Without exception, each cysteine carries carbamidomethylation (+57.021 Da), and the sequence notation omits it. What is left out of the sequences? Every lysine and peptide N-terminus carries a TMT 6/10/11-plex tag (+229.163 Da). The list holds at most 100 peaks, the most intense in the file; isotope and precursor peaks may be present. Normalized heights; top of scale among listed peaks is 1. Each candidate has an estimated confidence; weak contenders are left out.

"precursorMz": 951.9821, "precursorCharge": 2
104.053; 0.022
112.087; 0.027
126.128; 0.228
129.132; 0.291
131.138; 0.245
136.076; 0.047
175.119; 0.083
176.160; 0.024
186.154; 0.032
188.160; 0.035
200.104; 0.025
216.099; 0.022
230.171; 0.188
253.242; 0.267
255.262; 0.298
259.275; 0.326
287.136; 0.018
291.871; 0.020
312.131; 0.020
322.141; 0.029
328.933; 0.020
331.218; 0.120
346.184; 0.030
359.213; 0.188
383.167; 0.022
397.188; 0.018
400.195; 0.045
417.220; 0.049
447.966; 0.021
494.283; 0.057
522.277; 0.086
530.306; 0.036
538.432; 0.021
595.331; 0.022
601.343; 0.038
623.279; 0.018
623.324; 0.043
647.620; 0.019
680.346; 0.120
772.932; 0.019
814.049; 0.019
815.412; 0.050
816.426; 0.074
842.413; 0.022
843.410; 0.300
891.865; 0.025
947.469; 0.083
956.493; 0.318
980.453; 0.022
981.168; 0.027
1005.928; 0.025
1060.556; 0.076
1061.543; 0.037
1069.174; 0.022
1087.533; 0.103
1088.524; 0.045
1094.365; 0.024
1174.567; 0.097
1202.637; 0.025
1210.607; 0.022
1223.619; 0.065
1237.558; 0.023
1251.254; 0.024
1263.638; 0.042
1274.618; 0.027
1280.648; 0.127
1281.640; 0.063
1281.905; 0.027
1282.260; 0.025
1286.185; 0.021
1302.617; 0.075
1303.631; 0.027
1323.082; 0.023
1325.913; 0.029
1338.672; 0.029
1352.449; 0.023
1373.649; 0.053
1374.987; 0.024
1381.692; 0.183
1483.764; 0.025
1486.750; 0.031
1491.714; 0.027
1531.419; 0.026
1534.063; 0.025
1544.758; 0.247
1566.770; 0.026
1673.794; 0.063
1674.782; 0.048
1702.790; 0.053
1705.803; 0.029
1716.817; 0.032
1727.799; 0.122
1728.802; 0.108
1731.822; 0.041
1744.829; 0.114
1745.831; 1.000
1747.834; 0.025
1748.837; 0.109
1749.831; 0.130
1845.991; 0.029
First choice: EYTGYLMSQAIAGNR [very high, 99%]
Modified residues: only the fixed ones
Chemical formula: C80[13C]4H132N21[15N]O26S
Monoisotopic mass: 1901.9508 Da
Matched intensity: 51%
Bonds covered: 13 of 14
Organism: Mytilus galloprovincialis
Interpreted peaks: 175.119 y1; 346.184 y3; 417.220 y4; 530.306 y5; 601.343 y6; 816.426 y8; 947.469 y9; 1060.556 y10; 1223.619 y11; 1280.648 y12; 1381.692 y13; 1544.758 y14; 359.213 b1; 522.277 b2; 623.324 b3; 680.346 b4; 843.410 b5; 956.493 b6; 1087.533 b7; 1174.567 b8; 1302.617 b9; 1373.649 b10; 1486.750 b11; 400.195 y4-NH3; 331.218 a1; 494.283 a2; 595.331 a3; 815.412 a5; 200.104 QA internal; 216.099 SQ internal; 287.136 SQA internal; 322.141 YTG internal; 104.053 Imm-M; 112.087 Imm-R-NH3; 136.076 Imm-Y; 230.171 tag ion; 126.128 reporter ion; 129.132 reporter ion; 131.138 reporter ion; 1281.640 y12 isotope; 1303.631 b9 isotope

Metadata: The biological source of the sample is Mytilus galloprovincialis. Sample details: run type: fraction series; material: gills; mixed conditions: control, solvent control (acetone) and TDCPP 10 µg/L at 7 and 28 days; extract: high pH reversed-phase peptide fraction; fraction: fraction 6. Protease used: trypsin. Analysis was carried out on LTQ Orbitrap Elite.